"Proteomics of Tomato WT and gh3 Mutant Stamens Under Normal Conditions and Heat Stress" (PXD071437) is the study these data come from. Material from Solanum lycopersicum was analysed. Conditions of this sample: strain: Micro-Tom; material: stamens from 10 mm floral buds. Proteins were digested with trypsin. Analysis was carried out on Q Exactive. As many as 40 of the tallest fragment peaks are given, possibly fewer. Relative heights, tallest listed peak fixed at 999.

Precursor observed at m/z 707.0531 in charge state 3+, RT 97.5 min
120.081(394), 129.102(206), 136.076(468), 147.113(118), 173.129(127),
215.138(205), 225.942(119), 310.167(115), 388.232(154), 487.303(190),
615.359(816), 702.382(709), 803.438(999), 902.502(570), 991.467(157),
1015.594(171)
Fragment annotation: y4 388.23, y5 +V 487.30, y7 +GA 615.36, y8 +S 702.38, y9 +T 803.44, y10 +V 902.50, y11 +L 1015.59, b9 991.47, a2 215.14, imm F 120.08
Proposed sequence: ELTSQGFEVILVTSGAVGVGR
Match confidence: 90%
Alternatives: n/a
Calculated mass: 2118.1321 Da
Error: +2.5 ppm
Intensity explained: 79%
Cleavages seen: 8 of 20
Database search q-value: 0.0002
Protein's organism: Solanum lycopersicum
Residues whose order the peaks leave open: E1-V9, G15-A16, G18-R21